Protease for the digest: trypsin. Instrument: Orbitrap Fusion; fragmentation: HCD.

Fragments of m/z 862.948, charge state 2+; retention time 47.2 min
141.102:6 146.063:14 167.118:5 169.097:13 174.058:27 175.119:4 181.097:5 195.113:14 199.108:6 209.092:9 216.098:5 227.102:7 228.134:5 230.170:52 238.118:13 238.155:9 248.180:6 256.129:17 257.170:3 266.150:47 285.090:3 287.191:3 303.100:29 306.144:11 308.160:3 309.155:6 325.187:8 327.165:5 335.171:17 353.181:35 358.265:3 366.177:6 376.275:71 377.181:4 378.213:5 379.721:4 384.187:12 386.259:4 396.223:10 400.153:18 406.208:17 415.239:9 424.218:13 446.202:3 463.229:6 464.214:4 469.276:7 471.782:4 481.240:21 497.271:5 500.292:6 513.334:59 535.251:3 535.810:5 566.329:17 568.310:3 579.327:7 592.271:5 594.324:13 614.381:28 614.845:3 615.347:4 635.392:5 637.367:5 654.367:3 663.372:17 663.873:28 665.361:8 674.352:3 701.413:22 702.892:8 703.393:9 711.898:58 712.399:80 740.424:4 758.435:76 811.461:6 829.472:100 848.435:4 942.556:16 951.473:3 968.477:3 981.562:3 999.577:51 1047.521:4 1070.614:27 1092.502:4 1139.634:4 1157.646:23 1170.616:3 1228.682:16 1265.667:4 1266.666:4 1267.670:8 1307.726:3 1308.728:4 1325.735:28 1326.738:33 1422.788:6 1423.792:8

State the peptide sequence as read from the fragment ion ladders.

With a charge of 2+, the precursor at m/z 862.948 amounts to 1723.881 Da as a neutral molecule.

y ions read from the C-terminal end; the starting point is water plus a proton (19.018):
y1 376.275: +357.257 = K(+229.16)
y2 513.334: +137.059 = H
y3 614.381: +101.047 = T
y4 701.413: +87.032 = S
y5 758.435: +57.022 = G
y6 829.472: +71.037 = A
y7 942.556: +113.084 = L/I
y8 999.577: +57.021 = G
y9 1070.614: +71.037 = A
y10 1157.646: +87.032 = S
y11 1228.682: +71.036 = A
y12 1325.735: +97.053 = P
y13 1422.788: +97.053 = P
The last y ion falls 302.10 short of MH+, which corresponds to a stretch that the mass alone does not identify

Reading the b ions from the N-terminus, with a proton (1.007) as the start:
b1 174.058: +173.051 = M with the terminal +42.01
b2 303.100: +129.042 = E
b3 400.153: +97.053 = P

The matching sequence is [Acetyl]-MEPPASAGIAGSTHK[TMT6plex], which has a calculated mass of 1723.877 Da. The masses do not tell L from I, so that choice is not read from the ladders.

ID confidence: very strong, 99%
Fragment annotation:
- 141.102: internal PA-CO
- 146.063: a1+
- 167.118: internal PP-CO
- 169.097: internal PA
- 174.058: b1+
- 195.113: internal PP
- 199.108: internal EP-CO
- 209.092: internal EP-H2O
- 216.098: internal SAG
- 227.102: internal EP
- 230.170: cleaved tag
- 238.118: internal PAS-H2O
- 256.129: internal PAS
- 266.150: internal PPA
- 285.090: b2-H2O+
- 303.100: b2+
- 327.165: internal PASA
- 353.181: internal PPAS
- 358.265: y1-H2O+
- 376.275: y1+
- 384.187: internal PASAG
- 400.153: b3+
- 424.218: internal PPASA
- 471.782: y7++
- 481.240: internal PPASAG
- 497.271: internal PASAGI
- 500.292: y8++
- 513.334: y2+
- 535.810: y9++
- 579.327: y10++
- 614.381: y3+
- 614.845: y11++
- 615.347: y11++ iso1
- 654.367: y12-H2O++
- 663.372: y12++
- 701.413: y4+
- 702.892: y13-H2O++
- 703.393: y13-H2O++ iso1
- 711.898: y13++
- 712.399: y13++ iso1
- 740.424: y5-H2O+
- 758.435: y5+
- 811.461: y6-H2O+
- 829.472: y6+
- 942.556: y7+
- 981.562: y8-H2O+
- 999.577: y8+
- 1070.614: y9+
- 1139.634: y10-H2O+
- 1157.646: y10+
- 1228.682: y11+
- 1307.726: y12-H2O+
- 1308.728: y12-H2O+ iso1
- 1325.735: y12+
- 1326.738: y12+ iso1
- 1422.788: y13+
- 1423.792: y13+ iso1